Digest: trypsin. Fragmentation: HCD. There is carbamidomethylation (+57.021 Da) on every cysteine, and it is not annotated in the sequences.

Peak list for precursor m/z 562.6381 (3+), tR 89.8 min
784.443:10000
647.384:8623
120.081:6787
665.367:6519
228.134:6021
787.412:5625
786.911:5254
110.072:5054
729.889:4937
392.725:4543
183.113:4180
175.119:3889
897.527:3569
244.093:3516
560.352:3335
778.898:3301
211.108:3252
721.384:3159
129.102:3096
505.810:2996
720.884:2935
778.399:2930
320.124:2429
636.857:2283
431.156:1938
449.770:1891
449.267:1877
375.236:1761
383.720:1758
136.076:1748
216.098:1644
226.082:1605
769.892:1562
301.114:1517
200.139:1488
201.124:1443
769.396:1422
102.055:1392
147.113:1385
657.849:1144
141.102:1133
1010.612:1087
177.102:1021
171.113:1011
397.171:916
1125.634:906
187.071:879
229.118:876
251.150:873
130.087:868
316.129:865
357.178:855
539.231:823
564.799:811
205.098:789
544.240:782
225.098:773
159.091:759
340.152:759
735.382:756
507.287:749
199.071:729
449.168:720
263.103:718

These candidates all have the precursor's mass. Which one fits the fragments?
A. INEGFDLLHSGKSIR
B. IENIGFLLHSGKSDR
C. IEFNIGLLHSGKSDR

Answer: A
Tally of matched b and y ions: 17 for A, 4 for B and 2 for C.

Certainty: confident, 99%
Interpreted peaks: 102.055 -> imm(E); 110.072 -> imm(H); 120.081 -> imm(F); 175.119 -> y(1); 177.102 -> GF-CO internal; 183.113 -> SI-H2O internal; 187.071 -> EG internal; 200.139 -> a(2); 201.124 -> SI internal; 205.098 -> GF internal; 211.108 -> b(2)-NH3; 216.098 -> NE-CO internal; 225.098 -> HS internal; 226.082 -> NE-H2O internal; 228.134 -> b(2); 229.118 -> DL internal; 244.093 -> NE internal; 251.150 -> LH internal; 263.103 -> FD internal; 301.114 -> NEG internal; 320.124 -> GFD internal; 340.152 -> b(3)-NH3; 357.178 -> b(3); 375.236 -> y(3); 383.720 -> y(7)-H2O++; 392.725 -> y(7)++; 397.171 -> b(4)-NH3; 449.168 -> EGFD internal; 449.267 -> y(8)++; 449.770 -> y(8)++ isotope; 505.810 -> y(9)++; 544.240 -> b(5)-NH3; 560.352 -> y(5); 636.857 -> y(11)++; 647.384 -> y(6); 665.367 -> y(12)++; 720.884 -> y(13)-H2O++; 721.384 -> y(13)-H2O++ isotope; 729.889 -> y(13)++; 778.399 -> y(14)-NH3++; 778.898 -> y(14)-NH3++ isotope; 784.443 -> y(7); 786.911 -> y(14)++; 787.412 -> y(14)++ isotope; 897.527 -> y(8); 1010.612 -> y(9); 1125.634 -> y(10)